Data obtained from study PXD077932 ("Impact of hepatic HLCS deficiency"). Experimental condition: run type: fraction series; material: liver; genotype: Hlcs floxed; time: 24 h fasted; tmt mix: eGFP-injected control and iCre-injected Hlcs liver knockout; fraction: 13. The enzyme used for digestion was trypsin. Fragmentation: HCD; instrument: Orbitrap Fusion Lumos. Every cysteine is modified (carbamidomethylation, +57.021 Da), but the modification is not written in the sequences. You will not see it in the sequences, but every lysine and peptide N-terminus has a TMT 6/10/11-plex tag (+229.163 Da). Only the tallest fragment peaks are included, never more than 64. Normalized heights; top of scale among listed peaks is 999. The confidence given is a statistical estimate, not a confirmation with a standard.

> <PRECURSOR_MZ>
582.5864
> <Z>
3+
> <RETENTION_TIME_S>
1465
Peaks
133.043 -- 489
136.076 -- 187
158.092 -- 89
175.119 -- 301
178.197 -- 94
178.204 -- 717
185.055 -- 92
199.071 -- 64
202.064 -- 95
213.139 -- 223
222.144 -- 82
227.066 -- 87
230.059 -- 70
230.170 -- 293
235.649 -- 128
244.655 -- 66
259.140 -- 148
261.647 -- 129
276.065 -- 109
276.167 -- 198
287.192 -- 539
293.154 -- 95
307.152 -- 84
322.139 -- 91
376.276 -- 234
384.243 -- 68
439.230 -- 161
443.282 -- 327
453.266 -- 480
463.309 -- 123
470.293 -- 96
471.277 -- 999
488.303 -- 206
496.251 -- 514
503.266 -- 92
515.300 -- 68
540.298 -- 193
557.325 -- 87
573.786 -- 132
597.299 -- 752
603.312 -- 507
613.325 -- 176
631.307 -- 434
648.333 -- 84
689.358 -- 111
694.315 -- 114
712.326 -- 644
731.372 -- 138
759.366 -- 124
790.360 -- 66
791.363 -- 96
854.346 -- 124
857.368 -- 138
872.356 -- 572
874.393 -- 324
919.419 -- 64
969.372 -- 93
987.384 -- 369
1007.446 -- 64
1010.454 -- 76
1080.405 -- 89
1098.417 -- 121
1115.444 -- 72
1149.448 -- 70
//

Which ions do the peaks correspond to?
imm C(cam) at 133.04, imm Y at 136.08, y1-NH3 at 158.09, y1 at 175.12, intact tag at 230.17, y2-NH3 at 259.14, internal DC at 276.07, y2 at 276.17, b1 at 287.19, internal TGY at 322.14, b2 at 384.24, y3 at 439.23, a3 at 443.28, b3-H2O at 453.27, b3 at 471.28, y4 at 496.25, y5 at 597.30, a4 at 603.31, b4 at 631.31, y6-H2O at 694.32, y6 at 712.33, a5 at 731.37, b5 at 759.37, y7-H2O at 854.35, b6-NH3 at 857.37, y7 at 872.36, b6 at 874.39, y8-H2O at 969.37, y8 at 987.38, y9-NH3 at 1098.42, y9 at 1115.44, b8 at 1149.45

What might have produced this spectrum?
GPSCQDCDTGYTR (confidence 0.99)

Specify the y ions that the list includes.
y1, y2, y3, y4, y5, y6, y7, y8 and y9.

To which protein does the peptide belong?
Basement membrane-specific heparan sulfate proteoglycan core protein (Hspg2, Q05793), residues 1134 to 1146.

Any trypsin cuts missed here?
No site was missed.

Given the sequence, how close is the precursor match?
Calculation gives m/z 582.5855, hence an error of +1.5 ppm.